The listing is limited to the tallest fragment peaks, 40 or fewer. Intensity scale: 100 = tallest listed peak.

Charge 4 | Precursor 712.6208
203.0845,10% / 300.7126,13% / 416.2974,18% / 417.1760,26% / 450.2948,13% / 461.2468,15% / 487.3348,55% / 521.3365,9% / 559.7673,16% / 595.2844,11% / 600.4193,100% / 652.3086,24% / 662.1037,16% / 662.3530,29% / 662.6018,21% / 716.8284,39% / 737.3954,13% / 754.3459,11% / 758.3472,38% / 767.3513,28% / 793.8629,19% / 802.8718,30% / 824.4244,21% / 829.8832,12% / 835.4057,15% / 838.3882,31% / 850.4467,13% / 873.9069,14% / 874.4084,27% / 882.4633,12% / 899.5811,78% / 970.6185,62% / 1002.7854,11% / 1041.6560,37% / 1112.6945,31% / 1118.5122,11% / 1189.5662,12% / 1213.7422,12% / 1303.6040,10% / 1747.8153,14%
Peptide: AMPGFDVYRPADANETAAAWLLALKR (0.90)
PTMs: none
Chemical formula: C129H199N35O36S
Calculated mass: 2846.4538 Da
Precursor error: +0.1 ppm
Explained intensity: 55%
Bond coverage: 9 of 25
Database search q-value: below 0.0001
Protein: Transketolase (tkt, Q8KBB9)
Location: 501-526
Precursor neutral mass: 2846.454 Da
Fragment ions: b2 (203.08); y5++ (300.71); y3 (416.30); internal PGFD (417.18); y7++ (450.29); y4 (487.33); y9++ (521.34); y5 (600.42); y24++++ (662.10); y24++++ M+1 (662.35); y24++++ M+2 (662.60); y24+++ (882.46); y7 (899.58); y8 (970.62); y9 (1041.66); y10 (1112.69); y11 (1213.74)

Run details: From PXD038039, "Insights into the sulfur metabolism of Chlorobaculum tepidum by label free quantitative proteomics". Sample source (organism): Chlorobaculum tepidum TLS. The sample: material: whole cell lysate; time: 20 hours post incubation. The protein sample was treated with trypsin for digestion. Fragmentation used: HCD.